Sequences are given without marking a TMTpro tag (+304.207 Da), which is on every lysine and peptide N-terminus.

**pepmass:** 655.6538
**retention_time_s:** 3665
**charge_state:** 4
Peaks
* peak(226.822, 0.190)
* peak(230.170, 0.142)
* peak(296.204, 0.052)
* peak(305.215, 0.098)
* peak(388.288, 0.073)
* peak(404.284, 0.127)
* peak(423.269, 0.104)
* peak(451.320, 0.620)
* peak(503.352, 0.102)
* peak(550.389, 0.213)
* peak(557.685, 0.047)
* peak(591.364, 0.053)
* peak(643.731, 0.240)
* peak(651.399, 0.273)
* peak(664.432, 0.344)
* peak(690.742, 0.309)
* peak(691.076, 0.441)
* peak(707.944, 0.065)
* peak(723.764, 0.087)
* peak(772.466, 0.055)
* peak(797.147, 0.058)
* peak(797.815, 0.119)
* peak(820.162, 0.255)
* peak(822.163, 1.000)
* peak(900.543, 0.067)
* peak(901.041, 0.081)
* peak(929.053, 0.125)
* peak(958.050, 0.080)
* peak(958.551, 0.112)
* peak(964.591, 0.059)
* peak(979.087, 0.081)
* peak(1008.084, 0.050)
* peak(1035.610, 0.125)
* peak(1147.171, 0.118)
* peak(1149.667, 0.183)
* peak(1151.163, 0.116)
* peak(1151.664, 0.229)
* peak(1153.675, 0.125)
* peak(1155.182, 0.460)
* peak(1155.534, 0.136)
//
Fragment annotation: 305.215 -> tag ion; 404.284 -> b1; 423.269 -> b4(2+); 451.320 -> y1; 503.352 -> b2; 550.389 -> y2; 557.685 -> b10(3+); 651.399 -> parent-NH3(4+); 664.432 -> y3; 690.742 -> b14(3+); 691.076 -> b14(3+)+i; 707.944 -> b7-NH3(2+); 723.764 -> b15(3+); 900.543 -> b11(2+); 901.041 -> b11(2+)+i; 929.053 -> b12(2+); 1035.610 -> b14(2+)
Interpretation: VVWRPGKPAAEGVNVK
Match probability: 0.99
Mods: only the fixed ones; Elemental formula: C102[13C]21H202N26[15N]6O29; Error: +0.7 ppm; Explained intensity: 45%; Measured neutral mass: 2618.586 Da; Residues whose order the peaks leave open: W3-R4, P5-A10

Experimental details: Proteolysis was carried out with trypsin. Tandem mass spectra were obtained on Orbitrap Fusion Lumos.